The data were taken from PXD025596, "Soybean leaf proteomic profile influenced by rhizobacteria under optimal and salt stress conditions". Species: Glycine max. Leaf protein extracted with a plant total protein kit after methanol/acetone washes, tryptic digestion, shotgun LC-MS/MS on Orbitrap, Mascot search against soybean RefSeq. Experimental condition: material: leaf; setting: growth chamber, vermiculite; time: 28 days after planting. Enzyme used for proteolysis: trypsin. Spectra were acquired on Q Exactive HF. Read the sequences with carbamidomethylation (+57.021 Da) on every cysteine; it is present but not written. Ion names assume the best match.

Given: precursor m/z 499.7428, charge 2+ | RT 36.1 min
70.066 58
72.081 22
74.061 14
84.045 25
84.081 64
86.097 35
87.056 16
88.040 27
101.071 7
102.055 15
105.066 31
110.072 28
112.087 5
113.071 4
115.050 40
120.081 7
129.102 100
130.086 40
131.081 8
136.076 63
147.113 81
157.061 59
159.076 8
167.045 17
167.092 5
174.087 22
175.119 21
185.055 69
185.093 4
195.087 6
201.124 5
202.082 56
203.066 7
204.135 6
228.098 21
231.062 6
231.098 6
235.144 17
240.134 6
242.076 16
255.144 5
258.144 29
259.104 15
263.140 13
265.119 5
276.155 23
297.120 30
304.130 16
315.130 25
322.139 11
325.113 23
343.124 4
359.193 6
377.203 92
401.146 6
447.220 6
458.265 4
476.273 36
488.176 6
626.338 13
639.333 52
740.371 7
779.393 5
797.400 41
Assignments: immonium V (72.08); immonium T (74.06); immonium E-H2O (84.05); immonium K-NH3 (84.08); immonium N (87.06); immonium E (102.06); y1-H2O (129.10); y1-NH3 (130.09); internal GT-CO (131.08); immonium Y (136.08); y1 (147.11); internal GT (159.08); a2 (174.09); b2-NH3 (185.06); internal VT (201.12); b2 (202.08); internal TE (231.10); internal YV-CO (235.14); b3-NH3 (242.08); y2-H2O (258.14); b3 (259.10); internal YV (263.14); internal TY (265.12); y2 (276.16); internal GTY-H2O (304.13); internal GTY (322.14); b4-NH3 (343.12); y3-H2O (359.19); y3 (377.20); y8-H2O++ (447.22); y4-H2O (458.27); y4 (476.27); y5 (639.33); y7-H2O (779.39); y7 (797.40)
Leading candidate: SNGTYVTEK, probability 99%
Modified residues: none
Calculated monoisotopic mass: 997.4716 Da
Share of listed intensity explained: 66%
Cleavages seen: 7 of 8
Measured neutral mass: 997.471 Da